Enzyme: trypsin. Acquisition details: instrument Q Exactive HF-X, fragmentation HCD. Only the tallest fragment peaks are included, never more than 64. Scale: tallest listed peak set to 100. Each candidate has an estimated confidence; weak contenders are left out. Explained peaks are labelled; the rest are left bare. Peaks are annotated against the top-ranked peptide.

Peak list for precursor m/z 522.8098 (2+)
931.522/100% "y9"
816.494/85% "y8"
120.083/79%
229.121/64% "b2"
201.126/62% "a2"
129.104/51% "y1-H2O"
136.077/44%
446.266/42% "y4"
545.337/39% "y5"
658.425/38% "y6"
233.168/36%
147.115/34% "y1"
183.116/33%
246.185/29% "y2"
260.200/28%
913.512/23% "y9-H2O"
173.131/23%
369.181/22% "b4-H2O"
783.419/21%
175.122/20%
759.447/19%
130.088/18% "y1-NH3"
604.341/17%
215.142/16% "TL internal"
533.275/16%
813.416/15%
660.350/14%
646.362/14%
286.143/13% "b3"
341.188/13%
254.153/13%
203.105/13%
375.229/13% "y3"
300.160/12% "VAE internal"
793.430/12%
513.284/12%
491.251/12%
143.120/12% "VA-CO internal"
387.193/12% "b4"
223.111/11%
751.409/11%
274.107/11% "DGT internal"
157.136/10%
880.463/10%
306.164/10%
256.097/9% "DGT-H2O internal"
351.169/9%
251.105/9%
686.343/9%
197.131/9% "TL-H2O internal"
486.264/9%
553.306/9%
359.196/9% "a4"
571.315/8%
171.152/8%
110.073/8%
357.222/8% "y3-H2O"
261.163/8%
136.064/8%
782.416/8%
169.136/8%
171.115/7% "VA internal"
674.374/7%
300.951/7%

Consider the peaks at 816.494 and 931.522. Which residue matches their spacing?
With a residue mass of 115.027, aspartate (D) matches the gap of 115.028.

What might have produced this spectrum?
1. IDGTLVAEVK	confident, 99%